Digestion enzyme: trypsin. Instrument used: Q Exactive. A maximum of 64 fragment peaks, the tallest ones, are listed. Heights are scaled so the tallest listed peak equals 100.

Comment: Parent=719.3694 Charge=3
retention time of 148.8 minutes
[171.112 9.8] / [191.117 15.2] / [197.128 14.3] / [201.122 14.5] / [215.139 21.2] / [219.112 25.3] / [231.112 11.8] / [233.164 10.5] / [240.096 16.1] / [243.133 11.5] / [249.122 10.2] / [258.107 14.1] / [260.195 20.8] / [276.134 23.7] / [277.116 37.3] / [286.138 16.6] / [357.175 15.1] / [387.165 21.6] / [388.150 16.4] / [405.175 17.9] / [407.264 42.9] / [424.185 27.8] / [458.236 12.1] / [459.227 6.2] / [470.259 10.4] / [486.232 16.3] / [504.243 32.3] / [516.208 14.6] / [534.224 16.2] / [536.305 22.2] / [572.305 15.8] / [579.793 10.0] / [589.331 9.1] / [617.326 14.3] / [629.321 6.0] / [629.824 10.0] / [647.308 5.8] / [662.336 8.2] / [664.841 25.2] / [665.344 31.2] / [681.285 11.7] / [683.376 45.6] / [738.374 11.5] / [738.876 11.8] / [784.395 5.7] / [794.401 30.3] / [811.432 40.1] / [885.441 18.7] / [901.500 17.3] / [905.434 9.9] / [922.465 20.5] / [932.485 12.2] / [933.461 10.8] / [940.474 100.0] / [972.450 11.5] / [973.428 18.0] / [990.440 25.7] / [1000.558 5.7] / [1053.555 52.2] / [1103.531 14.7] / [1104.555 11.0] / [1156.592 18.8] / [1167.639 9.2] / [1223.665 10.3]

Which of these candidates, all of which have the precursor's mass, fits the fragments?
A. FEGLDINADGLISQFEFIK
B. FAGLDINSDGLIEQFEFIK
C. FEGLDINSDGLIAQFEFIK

B, FAGLDINSDGLIEQFEFIK.

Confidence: 99%
Peak assignments: 171.112 internal GL, 191.117 a2, 215.139 internal IE-CO, 219.112 b2, 240.096 internal EQ-H2O, 243.133 internal IE, 249.122 internal FE-CO, 258.107 internal EQ, 260.195 y2, 276.134 b3, 277.116 internal FE, 286.138 internal GLD, 357.175 internal AGLD, 387.165 internal EQF-H2O, 405.175 internal EQF, 407.264 y3, 424.185 internal FEF, 486.232 b5-H2O, 504.243 b5, 536.305 y4, 589.331 a6, 617.326 b6, 683.376 y5, 794.401 y6-NH3, 811.432 y6, 922.465 y7-H2O, 940.474 y7, 973.428 b10-NH3, 990.440 b10, 1053.555 y8, 1103.531 b11, 1223.665 y10